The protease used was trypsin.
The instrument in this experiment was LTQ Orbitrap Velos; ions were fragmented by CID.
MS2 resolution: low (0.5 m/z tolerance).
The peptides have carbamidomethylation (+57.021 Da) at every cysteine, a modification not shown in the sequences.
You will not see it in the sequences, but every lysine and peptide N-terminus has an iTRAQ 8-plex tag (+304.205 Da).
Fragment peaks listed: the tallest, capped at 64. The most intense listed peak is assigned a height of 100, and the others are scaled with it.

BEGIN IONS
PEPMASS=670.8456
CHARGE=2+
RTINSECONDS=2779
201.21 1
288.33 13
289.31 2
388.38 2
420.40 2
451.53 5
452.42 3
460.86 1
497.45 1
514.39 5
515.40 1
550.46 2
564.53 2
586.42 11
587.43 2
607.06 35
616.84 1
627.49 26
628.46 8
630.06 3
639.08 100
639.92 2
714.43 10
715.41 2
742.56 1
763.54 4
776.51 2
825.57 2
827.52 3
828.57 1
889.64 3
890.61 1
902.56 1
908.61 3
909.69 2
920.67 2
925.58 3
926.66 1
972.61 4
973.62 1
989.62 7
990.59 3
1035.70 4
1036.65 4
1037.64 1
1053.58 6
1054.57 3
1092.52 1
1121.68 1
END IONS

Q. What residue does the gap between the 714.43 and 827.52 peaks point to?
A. They sit 113.09 apart, and that matches leucine or isoleucine (L/I) (residue mass 113.08).

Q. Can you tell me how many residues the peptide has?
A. 8 amino acid residues.

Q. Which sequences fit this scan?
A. M[Oxidation]M[Oxidation]DIPEIR (confidence 99%)

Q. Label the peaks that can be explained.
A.
m/z 288.33: y2 +IR
m/z 514.39: y4 +PE
m/z 627.49: y5 +I
m/z 889.64: y7 +M[Oxidation]D
m/z 714.43: b3 +M[Oxidation]M[Oxidation]D
m/z 827.52: b4 +I
m/z 1053.58: b6 +PE
m/z 1035.70: b6-H2O
m/z 515.40: y4 13C
m/z 628.46: y5 13C
m/z 715.41: b3 13C
m/z 828.57: b4 13C
m/z 890.61: y7 13C
m/z 1054.57: b6 13C

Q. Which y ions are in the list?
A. y2, y4, y5 and y7.